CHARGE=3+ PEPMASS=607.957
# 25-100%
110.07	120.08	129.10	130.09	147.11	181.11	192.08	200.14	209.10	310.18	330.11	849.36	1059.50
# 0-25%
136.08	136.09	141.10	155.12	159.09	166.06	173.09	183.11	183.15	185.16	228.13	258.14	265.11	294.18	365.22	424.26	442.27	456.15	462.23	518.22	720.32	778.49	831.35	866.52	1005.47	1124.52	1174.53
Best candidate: NIEYKDPIEEEWEK
Match probability: 99%
Calculated monoisotopic mass: 1820.8469 Da
Share of listed intensity explained: 43%
Bonds covered: 7 of 13
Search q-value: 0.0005
Protein match: Zinc finger protein 830 (LOC118281670, A0A2H1WP75)
Protein positions: 192-205
Measured neutral mass: 1820.849 Da
Order not fixed by the main ion series: N1-I2, E3-K5, P7-I8, W12-E13
Interpreted peaks:
y1-H2O: 129.10
y1-NH3: 130.09
immonium Y: 136.08
y1: 147.11
immonium W: 159.09
a2: 200.14
b2: 228.13
y2-H2O: 258.14
y3: 462.23
y5: 720.32
y6-H2O: 831.35
y6: 849.36
y8: 1059.50
y9: 1174.53

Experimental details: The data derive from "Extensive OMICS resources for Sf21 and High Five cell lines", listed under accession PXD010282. The study covers Spodoptera frugiperda and Trichoplusia ni. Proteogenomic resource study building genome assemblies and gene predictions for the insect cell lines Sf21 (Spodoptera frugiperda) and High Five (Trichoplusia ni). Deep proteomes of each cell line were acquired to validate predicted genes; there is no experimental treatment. Proteins were proteolysed with trypsin. The software merged each recognised isotope cluster into one peak at charge 1.